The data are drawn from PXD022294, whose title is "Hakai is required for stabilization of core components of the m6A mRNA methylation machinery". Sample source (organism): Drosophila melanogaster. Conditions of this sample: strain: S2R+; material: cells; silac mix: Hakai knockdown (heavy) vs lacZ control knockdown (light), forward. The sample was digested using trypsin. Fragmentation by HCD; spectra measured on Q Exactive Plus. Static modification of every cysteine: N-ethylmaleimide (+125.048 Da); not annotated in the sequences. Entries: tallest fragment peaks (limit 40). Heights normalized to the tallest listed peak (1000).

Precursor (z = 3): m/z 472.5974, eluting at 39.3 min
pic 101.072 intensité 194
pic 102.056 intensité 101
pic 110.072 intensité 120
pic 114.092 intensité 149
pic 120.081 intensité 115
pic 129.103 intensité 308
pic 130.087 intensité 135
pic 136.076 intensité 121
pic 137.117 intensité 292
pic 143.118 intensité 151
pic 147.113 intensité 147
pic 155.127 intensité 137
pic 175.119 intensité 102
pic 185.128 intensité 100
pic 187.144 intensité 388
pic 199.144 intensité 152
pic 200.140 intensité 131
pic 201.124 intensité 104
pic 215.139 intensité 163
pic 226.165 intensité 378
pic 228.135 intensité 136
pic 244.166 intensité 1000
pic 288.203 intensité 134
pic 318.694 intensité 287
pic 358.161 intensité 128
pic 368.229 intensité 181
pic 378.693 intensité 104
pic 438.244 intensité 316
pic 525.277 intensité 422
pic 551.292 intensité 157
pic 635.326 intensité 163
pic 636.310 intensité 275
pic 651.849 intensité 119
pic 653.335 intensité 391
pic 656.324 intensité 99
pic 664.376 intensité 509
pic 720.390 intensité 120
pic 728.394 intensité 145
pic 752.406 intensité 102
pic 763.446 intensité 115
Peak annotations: 155.127 = y1+; 226.165 = y2+; 438.244 = y4+; 525.277 = y5+; 653.335 = y6+; 752.406 = y7+; 651.849 = y12++; 551.292 = b5+; 664.376 = b6+; 763.446 = b7+; 137.117 = y1-H2O+; 635.326 = y6-H2O+; 636.310 = y6-NH3+; 143.118 = a2+; 358.161 = internal-DEL; 101.072 = Q immonium; 102.056 = E immonium
Peptide call: IGK[Label:13C(6)15N(2)]DELVQSPDAK[Label:13C(6)15N(2)] - confident, 99%
Modified residues: a heavy SILAC label on K3 and a heavy SILAC label on K13; Chemical formula: C48[13C]12H102N12[15N]4O22; Monoisotopic mass: 1414.7639 Da; Precursor mass error: +4.6 ppm; Explained intensity: 47%; Bond coverage: 8 of 12; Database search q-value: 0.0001; Protein: SD01848p (CPT2, Q8MQY1); Protein positions: 254-266; Species: Drosophila melanogaster; Stretches of unproven order: G2-E5, P10-D11